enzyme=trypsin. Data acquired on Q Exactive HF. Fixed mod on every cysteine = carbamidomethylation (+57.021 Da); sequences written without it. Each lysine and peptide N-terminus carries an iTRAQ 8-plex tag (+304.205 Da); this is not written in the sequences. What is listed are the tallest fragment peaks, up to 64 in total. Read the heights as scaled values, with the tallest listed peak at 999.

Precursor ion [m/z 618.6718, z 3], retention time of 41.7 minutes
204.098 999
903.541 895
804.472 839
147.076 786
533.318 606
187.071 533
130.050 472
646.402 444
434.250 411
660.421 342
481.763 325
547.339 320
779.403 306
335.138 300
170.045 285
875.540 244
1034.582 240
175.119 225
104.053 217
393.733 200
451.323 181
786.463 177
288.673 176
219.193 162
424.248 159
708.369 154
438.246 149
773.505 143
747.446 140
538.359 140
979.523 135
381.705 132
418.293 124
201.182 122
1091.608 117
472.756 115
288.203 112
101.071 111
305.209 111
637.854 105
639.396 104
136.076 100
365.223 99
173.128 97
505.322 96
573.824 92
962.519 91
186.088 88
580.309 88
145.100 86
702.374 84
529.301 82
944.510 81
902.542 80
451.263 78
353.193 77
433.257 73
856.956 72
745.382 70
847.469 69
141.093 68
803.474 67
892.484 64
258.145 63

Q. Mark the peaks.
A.
mz,ion
175.119,y1+ +R
288.203,y2+ +L
451.263,y3+ +Y
580.309,y4+ +E
708.369,y5+ +Q
779.403,y6+ +A
892.484,y7+ +I
979.523,y8+ +S
288.673,b2++ +RD
353.193,b3++ +E
381.705,b4++ +G
438.246,b5++ +I
962.519,b6+ +S
481.763,b6++
573.824,b8++ +IA
637.854,b9++ +Q
702.374,b10++ +E
433.257,y3-H2O+
745.382,b4-NH3+
944.510,b6-H2O+
472.756,b6-H2O++
529.301,b7-H2O++
258.145,GIS internal
101.071,imm. Q
136.076,imm. Y

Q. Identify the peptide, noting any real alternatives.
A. {"RDEGISIAQEYLR": 0.99}